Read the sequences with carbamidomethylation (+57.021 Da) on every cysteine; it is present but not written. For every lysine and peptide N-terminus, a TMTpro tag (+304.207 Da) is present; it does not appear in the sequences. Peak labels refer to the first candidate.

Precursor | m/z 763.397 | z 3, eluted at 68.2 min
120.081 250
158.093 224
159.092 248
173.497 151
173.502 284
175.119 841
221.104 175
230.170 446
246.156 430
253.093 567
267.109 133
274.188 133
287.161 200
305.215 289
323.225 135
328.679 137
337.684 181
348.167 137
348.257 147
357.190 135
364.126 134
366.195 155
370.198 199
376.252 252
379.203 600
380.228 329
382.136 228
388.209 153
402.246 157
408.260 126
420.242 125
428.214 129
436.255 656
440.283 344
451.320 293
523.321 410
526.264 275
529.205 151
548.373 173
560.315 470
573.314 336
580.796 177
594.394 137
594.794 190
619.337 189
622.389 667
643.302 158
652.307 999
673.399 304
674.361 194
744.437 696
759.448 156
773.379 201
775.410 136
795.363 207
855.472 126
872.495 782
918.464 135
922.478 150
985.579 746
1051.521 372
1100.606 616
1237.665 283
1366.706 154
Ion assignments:
F immonium 120.081
y1-NH3 158.093
y1 175.119
internal HD 253.093
internal EH 267.109
y2 274.188
b2 2+ 287.161
cleaved tag 305.215
b3-H2O 2+ 328.679
b3 2+ 337.684
internal EHD-H2O 364.126
b4-H2O 2+ 379.203
internal EHD 382.136
b4 2+ 388.209
y3 402.246
a1 408.260
internal DIQA 428.214
b1 436.255
b6 2+ 526.264
internal FEHD 529.205
y5 560.315
b2 573.314
b7 2+ 594.794
y11 2+ 619.337
b8-H2O 2+ 643.302
b8 2+ 652.307
y6 673.399
b3 674.361
y7 744.437
b4 775.410
y8-NH3 855.472
y8 872.495
y16-NH3 2+ 918.464
b5 922.478
y9 985.579
b6 1051.521
y10 1100.606
y11 1237.665
y12 1366.706
Shortlist:
- MHTTFEHDIQALGTQVR - 0.99
Formula: C93[13C]7H159N27[15N]2O30S; Explained intensity: 67%; Cleavages seen: 15 of 16; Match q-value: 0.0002; Measured neutral mass: 2287.169 Da

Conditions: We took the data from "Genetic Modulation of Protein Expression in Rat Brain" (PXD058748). The origin of the sample is Rattus norvegicus. Recorded for this sample: material: whole brain. The proteins were cleaved with trypsin. Spectra were recorded on Orbitrap Fusion using HCD fragmentation.